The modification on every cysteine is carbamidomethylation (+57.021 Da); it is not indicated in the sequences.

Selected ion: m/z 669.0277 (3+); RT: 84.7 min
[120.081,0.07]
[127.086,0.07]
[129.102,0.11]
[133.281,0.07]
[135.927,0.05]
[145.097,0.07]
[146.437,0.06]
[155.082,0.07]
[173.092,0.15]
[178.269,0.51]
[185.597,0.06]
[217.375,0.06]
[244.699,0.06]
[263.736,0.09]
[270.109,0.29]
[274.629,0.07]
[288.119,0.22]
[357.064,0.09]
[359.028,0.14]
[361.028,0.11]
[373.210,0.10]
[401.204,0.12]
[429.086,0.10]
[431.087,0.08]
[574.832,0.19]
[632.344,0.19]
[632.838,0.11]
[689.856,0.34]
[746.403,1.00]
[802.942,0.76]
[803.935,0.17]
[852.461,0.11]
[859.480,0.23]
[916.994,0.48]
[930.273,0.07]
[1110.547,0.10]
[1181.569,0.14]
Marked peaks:
120.081 imm F
145.097 a2+
155.082 b2-H2O+
173.092 b2+
270.109 b3-H2O+
288.119 b3+
373.210 y6-NH3++
401.204 b4+
574.832 y10++
632.344 y11++
689.856 y12++
746.403 y13++
802.942 y14++
859.480 y15++
916.994 y16++
Sequence: ATDLLLDDSLVSLFGNRR, very likely
Molecular formula: C87H145N25O29
Theoretical neutral mass: 2004.0640 Da
Mass error: -1.4 ppm
Bond coverage: 7 of 17
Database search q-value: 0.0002
Taxon: Mus musculus
Measured neutral mass: 2004.061 Da
Order not fixed by the main ion series: A1-T2, S9-R18

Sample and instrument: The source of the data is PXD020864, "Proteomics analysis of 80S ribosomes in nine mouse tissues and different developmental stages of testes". Organism(s): Mus musculus. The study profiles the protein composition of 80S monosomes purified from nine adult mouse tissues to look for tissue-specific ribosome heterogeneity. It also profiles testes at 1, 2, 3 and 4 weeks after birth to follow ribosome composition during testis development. Sample conditions: material: kidney; time: adult; extract: 80S ribosome (monosome) proteins. Cleavage enzyme: trypsin. Fragmentation was carried out by HCD, with Orbitrap Fusion Lumos as the instrument.